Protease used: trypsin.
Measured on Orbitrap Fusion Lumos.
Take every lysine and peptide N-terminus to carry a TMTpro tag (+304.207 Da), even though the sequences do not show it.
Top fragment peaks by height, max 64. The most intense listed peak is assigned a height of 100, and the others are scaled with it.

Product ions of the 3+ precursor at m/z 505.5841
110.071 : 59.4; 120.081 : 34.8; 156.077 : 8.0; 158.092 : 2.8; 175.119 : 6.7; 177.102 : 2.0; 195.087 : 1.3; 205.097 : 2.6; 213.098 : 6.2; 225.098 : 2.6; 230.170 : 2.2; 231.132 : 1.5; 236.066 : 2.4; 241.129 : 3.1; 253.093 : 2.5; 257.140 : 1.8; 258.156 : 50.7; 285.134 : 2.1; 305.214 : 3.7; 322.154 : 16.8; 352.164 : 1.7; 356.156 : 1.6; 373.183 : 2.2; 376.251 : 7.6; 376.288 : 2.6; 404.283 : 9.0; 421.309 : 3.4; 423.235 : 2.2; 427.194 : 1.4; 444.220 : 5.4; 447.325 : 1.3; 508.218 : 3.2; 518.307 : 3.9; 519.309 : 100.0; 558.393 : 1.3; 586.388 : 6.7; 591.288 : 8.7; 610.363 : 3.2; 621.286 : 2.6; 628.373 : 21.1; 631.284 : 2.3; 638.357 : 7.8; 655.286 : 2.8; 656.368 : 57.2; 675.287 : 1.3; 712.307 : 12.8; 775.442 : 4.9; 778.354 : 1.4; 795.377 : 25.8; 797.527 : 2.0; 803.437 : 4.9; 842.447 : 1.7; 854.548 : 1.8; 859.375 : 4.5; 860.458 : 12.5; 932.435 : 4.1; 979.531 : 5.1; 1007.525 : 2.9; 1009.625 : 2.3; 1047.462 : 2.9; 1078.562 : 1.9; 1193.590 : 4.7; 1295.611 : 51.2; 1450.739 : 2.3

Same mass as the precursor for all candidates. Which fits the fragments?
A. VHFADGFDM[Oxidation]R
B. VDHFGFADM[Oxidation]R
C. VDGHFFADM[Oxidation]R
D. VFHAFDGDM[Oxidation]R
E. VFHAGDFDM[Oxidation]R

Option B: VDHFGFADM[Oxidation]R. Matched b and y ions per candidate: 5 for A, 14 for B, 10 for C, 5 for D and 5 for E.

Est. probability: 0.99
Interpreted peaks: {"y1": 175.119, "y2": 322.154, "y4": 508.218, "y5": 655.286, "y6": 712.307, "y7": 859.375, "b1": 404.283, "b2": 519.309, "b3": 656.368, "b4": 803.437, "b5": 860.458, "b6": 1007.525, "b7": 1078.562, "b8": 1193.590, "y1-NH3": 158.092, "y2-CH4SO": 258.156, "y3-CH4SO": 373.183, "y4-CH4SO": 444.220, "y5-CH4SO": 591.288, "y7-CH4SO": 795.377, "y8-CH4SO": 932.435, "y9-CH4SO": 1047.462, "b3-H2O": 638.357, "b5-H2O": 842.447, "a1": 376.288, "a3": 628.373, "a4": 775.442, "a6": 979.531, "FG-CO internal": 177.102, "FG internal": 205.097, "DH-CO internal": 225.098, "DH internal": 253.093, "HF-CO internal": 257.140, "HF internal": 285.134, "FGF internal": 352.164, "immonium H": 110.071, "immonium F": 120.081, "intact tag": 305.214}